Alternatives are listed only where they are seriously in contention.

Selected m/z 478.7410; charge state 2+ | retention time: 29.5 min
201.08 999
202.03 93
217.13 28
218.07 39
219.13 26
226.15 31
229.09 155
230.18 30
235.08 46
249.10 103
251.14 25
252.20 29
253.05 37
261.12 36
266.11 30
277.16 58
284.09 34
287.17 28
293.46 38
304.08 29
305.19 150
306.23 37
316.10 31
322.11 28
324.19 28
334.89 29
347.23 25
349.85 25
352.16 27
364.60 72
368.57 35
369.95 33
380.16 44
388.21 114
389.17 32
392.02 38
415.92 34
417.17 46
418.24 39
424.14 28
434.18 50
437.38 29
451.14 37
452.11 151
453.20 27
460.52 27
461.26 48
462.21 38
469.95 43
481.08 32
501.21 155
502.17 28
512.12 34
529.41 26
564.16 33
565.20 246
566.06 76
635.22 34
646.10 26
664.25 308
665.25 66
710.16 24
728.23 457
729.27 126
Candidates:
1) DLYLM[Oxidation]SAK (99%)
Formula: C42H69N9O14S
Calculated monoisotopic mass: 955.4685 Da
Precursor mass error: -1.1 ppm
Share of listed intensity explained: 50%
Bonds covered: 5 of 7
Source protein: Major biofilm matrix component (tasA, P54507)
Position in protein: 137-144
Neutral mass: 955.467 Da
Order taken from the database: D1-L2, A7-K8
Peak assignments: 201.08 a2+; 218.07 y2+; 229.09 b2+; 305.19 y3+; 392.02 b3+; 452.11 y4+; 453.20 y4+ iso1; 565.20 y5+; 566.06 y5+ iso1; 728.23 y6+; 729.27 y6+ iso1

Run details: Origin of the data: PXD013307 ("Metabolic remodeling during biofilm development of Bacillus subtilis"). Sample species: Bacillus subtilis subsp. subtilis NCIB 3610 = ATCC 6051 = DSM 10. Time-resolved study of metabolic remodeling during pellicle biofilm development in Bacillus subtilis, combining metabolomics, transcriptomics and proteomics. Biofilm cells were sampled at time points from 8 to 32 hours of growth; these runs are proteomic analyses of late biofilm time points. Recorded for this sample: strain: NCIB 3610; material: pellicle biofilm cells; time: 28 h. The protease here was trypsin. For these spectra the fragmentation method was HCD. Fragment m/z values are accurate only to about 0.5.